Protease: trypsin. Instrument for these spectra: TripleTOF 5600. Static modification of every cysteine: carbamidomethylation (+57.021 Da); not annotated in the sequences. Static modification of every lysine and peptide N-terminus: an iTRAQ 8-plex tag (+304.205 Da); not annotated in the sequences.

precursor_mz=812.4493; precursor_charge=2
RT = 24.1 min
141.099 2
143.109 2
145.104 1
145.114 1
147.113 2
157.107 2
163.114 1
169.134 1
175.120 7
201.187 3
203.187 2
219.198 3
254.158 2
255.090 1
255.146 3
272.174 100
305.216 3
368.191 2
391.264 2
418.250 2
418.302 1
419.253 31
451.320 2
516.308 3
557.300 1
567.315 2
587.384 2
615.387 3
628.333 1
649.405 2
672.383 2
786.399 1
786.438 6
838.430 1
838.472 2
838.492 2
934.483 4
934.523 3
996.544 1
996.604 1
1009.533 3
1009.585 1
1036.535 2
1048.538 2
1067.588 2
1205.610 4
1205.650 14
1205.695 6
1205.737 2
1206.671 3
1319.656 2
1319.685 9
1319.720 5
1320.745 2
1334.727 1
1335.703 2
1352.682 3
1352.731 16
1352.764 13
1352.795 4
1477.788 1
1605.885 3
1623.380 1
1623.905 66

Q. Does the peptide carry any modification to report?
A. Modifications to report: none.

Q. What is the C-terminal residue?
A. Arginine (R)

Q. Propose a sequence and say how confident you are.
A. {"NPVGNPLAGIDPR": "99%"}

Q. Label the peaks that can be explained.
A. 157.107 (y1-18); 175.120 (y1); 254.158 (y2-18); 255.146 (y2-17); 272.174 (y2); 368.191 (internal PVGN); 391.264 (a1); 419.253 (b1); 516.308 (b2); 557.300 (y5); 587.384 (a3); 615.387 (b3); 628.333 (y6); 672.383 (b4); 786.438 (b5); 838.472 (y8); 934.523 (y9-18); 1009.533 (y10); 1067.588 (b8); 1205.650 (y12); 1334.727 (b11-18); 1335.703 (b11-17); 1352.731 (b11); 1623.905 (precursor)

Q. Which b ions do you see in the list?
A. b1, b2, b3, b4, b5, b8 and b11.

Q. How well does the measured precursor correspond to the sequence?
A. m/z calculated: 812.4596. Resulting error: -12.7 ppm.